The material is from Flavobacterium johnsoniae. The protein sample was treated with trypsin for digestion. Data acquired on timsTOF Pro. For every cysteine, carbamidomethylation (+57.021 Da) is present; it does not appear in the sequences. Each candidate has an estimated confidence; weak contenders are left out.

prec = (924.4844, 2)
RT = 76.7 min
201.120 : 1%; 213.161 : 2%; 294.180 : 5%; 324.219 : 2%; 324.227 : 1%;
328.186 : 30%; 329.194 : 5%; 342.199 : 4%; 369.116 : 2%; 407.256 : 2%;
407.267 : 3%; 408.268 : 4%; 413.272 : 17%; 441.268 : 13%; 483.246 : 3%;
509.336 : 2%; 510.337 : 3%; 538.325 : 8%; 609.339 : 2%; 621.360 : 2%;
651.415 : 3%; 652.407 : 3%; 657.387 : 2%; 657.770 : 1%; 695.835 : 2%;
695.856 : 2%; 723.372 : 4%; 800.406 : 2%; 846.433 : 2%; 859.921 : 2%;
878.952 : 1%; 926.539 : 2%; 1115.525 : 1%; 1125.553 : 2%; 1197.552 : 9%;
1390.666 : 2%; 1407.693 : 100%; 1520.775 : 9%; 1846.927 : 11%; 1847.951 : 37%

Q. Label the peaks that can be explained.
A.
- y2, 294.180
- y3, 407.267
- y6, 723.372
- y10, 1197.552
- y12, 1407.693
- y13, 1520.775
- b2, 213.161
- b3, 328.186
- b4, 441.268
- b5, 538.325
- b6, 651.415
- y12-NH3, 1390.666
- y12-NH3++, 695.835
- prec, 1847.951
- int IPI, 324.227

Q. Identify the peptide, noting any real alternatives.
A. LVDIPISNCINSDIFK
P(correct): 99%

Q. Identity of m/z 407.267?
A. Ion: y3. m/z: 407.267. Corresponds to the last 3 residues (IFK), charge 1+.

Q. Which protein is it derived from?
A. Glucose-1-phosphate adenylyltransferase (SAMN05444388_115111, A0A1M5V2U2), residues 41 to 56 (not unique: other genes encoding it, 1).